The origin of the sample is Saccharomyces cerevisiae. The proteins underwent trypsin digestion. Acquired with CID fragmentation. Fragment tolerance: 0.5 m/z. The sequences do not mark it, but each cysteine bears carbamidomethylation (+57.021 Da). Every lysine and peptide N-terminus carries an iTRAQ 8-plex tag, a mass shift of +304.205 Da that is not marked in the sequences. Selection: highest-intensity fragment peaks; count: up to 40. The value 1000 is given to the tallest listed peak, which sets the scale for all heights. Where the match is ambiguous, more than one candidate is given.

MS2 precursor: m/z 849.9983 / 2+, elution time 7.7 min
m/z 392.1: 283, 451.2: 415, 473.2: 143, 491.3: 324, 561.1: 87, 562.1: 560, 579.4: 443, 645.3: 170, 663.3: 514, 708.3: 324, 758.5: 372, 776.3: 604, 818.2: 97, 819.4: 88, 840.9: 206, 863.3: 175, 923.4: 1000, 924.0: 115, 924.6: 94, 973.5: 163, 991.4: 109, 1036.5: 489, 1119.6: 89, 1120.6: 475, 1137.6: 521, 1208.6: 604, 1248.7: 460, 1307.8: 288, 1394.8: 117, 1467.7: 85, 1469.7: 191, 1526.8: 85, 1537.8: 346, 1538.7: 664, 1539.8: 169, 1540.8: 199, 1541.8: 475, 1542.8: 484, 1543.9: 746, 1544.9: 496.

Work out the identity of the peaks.
b1 (392.1), y1 (451.2), b2-H2O (473.2), b2 (491.3), y2 (579.4), b4-H2O (645.3), b4 (663.3), y3 (708.3), b5-H2O (758.5), b5 (776.3), precursor-H2O^2+ (840.9), b6 (863.3), y5 (923.4), b7-H2O (973.5), b7 (991.4), y6 (1036.5), y7-H2O (1119.6), b8 (1120.6), y7 (1137.6), y8 (1208.6), b9 (1248.7), y9 (1307.8)

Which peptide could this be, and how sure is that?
{"SVATISQEQK": 0.99}

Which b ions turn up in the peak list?
b1, b2, b4, b5, b6, b7, b8 and b9.